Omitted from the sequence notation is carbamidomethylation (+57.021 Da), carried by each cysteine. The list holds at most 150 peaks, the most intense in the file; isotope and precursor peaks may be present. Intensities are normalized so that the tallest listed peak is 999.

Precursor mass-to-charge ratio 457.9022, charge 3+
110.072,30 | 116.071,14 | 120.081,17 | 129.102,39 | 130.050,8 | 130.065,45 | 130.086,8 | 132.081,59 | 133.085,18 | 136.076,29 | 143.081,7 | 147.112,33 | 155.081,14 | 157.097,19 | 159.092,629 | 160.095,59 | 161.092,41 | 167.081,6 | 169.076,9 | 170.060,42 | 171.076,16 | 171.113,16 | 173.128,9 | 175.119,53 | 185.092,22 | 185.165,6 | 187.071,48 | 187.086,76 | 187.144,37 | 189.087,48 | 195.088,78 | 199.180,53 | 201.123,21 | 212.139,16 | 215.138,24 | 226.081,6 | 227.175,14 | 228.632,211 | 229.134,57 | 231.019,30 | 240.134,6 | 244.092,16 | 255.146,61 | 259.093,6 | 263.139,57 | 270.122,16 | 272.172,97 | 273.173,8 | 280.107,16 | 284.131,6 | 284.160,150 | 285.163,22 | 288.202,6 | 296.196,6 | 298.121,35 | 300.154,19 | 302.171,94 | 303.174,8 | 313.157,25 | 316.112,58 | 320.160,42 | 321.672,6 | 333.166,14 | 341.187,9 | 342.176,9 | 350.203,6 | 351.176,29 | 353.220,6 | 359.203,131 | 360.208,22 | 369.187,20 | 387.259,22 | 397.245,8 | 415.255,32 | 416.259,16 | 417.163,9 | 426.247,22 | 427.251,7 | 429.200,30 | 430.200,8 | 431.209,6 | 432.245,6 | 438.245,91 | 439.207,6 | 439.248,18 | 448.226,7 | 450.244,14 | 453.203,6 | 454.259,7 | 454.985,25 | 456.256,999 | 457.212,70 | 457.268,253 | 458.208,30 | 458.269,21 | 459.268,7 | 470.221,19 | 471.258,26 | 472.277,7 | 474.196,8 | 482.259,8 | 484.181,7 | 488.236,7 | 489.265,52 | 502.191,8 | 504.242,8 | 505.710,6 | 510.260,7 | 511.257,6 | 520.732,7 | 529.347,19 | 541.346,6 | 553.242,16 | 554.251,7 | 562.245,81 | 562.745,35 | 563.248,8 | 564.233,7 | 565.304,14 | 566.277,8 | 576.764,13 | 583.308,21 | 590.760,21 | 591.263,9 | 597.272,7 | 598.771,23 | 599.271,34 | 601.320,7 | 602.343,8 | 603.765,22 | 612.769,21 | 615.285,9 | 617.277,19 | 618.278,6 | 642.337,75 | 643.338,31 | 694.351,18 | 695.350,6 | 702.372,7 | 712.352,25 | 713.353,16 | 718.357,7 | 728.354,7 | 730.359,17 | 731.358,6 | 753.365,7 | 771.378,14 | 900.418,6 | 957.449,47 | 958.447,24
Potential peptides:
- TSLIGEEWPSPR (confidence 99%)
Mods: none | Calculated mass: 1370.6830 Da | Mass error: +1.3 ppm | Bonds covered: 10 of 11 | Residues whose order the peaks leave open: T1-S2
What each peak is:
int. PS-CO 157.097
immonium W 159.092
immonium W 13C 160.095
a2 161.092
int. PS-H2O 167.081
b2-H2O 171.076
int. IG 171.113
int. SL-CO 173.128
y1 175.119
int. PS 185.092
int. GE 187.071
b2 189.087
int. LI-CO 199.180
int. SL 201.123
int. LI 227.175
y4++ 228.632
y4++ 13C 229.134
y2-NH3 255.146
int. EE 259.093
y2 272.172
y2 13C 273.173
b3-H2O 284.160
b3-H2O 13C 285.163
int. IGE 300.154
b3 302.171
b3 13C 303.174
y5-NH3++ 313.157
int. GEE 316.112
y5++ 321.672
y3-NH3 342.176
y3 359.203
y3 13C 360.208
a4 387.259
b4-H2O 397.245
b4 415.255
b4 13C 416.259
int. IGEE 429.200
int. IGEE 13C 430.200
y4-H2O 438.245
y4-H2O 13C 439.248
y4 456.256
y8-H2O++ 470.221
b5 472.277
int. GEEW 502.191
b6-H2O 583.308
b6 601.320
y5 642.337
y5 13C 643.338
b7-H2O 712.352
b7-H2O 13C 713.353
b7 730.359
b7 13C 731.358
y6-H2O 753.365
y6 771.378
y7 900.418
y8 957.449
y8 13C 958.447

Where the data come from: Origin (species): Homo sapiens. The proteins underwent trypsin digestion. MS2 fragmentation method: HCD.